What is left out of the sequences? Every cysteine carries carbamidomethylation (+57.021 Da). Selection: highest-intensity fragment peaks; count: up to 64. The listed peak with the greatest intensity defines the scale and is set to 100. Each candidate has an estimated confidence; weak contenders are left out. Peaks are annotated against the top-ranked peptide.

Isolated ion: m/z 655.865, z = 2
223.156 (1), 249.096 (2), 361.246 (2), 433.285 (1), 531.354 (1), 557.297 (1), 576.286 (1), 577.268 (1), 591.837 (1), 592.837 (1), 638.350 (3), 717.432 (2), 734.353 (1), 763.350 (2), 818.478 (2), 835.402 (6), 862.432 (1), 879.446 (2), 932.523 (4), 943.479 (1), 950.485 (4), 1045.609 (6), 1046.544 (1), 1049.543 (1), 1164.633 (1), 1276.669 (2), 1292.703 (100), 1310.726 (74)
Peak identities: 361.246: y2; 531.354: y4; 717.432: y5; 818.478: y6; 932.523: y7; 1045.609: y8; 591.837: y9++; 879.446: b7; 950.485: b8; 1164.633: b9; 249.096: b2-NH3; 576.286: b5-H2O; 577.268: b5-NH3; 763.350: b6-NH3; 862.432: b7-NH3; 1310.726: prec
Ranking:
* QHINTWVAK(hib)K | 40%
Precursor neutral mass: 1309.715 Da

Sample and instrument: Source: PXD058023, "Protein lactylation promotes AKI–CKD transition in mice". This one is from Mus musculus. Kidney tissue ground in liquid nitrogen and lysed in 8 M urea with deacetylase inhibitors (NAM, TSA). Proteins reduced with DTT, alkylated with iodoacetamide and digested with trypsin. Lactyl-lysine peptides enriched, analysed by LC-MS/MS on a timsTOF Pro. Sample conditions: material: kidney. Cleavage enzyme: trypsin. Spectrometer: timsTOF Pro. These are deconvoluted peaks, so an ion of higher charge, the precursor included, can appear at its 1+ m/z.